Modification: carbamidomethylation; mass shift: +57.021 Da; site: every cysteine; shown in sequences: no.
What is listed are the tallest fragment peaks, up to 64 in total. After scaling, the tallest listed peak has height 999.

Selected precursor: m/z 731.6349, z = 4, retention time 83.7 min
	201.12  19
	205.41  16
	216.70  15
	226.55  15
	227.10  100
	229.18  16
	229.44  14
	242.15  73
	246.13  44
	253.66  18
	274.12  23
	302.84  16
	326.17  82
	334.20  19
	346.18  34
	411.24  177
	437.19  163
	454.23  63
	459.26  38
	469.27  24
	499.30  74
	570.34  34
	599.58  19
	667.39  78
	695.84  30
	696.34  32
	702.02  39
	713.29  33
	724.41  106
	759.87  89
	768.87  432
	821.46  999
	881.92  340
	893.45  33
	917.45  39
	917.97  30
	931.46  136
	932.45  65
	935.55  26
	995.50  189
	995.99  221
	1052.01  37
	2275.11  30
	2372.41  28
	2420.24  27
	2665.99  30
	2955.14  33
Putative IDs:
* HGSGESSAPLRVETQPEVQLPGPAPNIR	probable, 90%
Precursor error: +5.4 ppm
Bonds covered: 9 of 27
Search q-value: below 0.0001
Protein match: Neogenin (Neo1, P97798)
Protein positions: 550-577
Protein's organism: Mus musculus
Identified fragments:
227.10	internal PE
242.15	internal QL
326.17	internal PEV
334.20	y6++
411.24	y8++
454.23	internal QPEV
459.26	y9-NH3++
499.30	y4
570.34	y5
667.39	y6
695.84	b14-H2O++
696.34	b14-NH3++
713.29	b8
724.41	y7
759.87	b15-H2O++
768.87	b15++
821.46	y8
881.92	b17++
931.46	b18++

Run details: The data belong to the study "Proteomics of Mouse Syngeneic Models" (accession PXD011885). The sample comes from Mus musculus. Recorded for this sample: strain: LLCsr; tumor type: lung cancer; extract: membrane-enriched fraction. The protein sample was treated with trypsin for digestion. Fragmentation was carried out by HCD, with Q Exactive as the instrument.